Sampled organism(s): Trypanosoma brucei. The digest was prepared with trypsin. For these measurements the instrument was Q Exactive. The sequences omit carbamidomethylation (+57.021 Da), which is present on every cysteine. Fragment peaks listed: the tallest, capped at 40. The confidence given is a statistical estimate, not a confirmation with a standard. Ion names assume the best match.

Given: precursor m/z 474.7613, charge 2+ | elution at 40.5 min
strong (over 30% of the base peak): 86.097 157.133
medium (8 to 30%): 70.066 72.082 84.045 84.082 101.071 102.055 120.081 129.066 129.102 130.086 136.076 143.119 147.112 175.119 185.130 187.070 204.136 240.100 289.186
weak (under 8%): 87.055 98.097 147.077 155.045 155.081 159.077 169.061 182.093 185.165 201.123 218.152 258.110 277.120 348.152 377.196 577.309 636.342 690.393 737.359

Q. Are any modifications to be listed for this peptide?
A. No reportable modification.

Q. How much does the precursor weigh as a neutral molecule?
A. The value is 947.508 Da, the product of (m/z − 1.00728) and 2.

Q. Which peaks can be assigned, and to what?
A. 86.10: Imm-L/I | 157.13: a2 | 129.10: y1-H2O | 84.05: Imm-E-H2O | 101.07: Imm-Q | 84.08: Imm-K-NH3 | 120.08: Imm-F | 147.11: y1 | 130.09: y1-NH3 | 102.06: Imm-E | 185.13: b2 | 289.19: y3 | 218.15: y2 | 201.12: y2-NH3 | 636.34: y6

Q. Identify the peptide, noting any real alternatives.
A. ALQAFEAAK
Estimated confidence: 0.99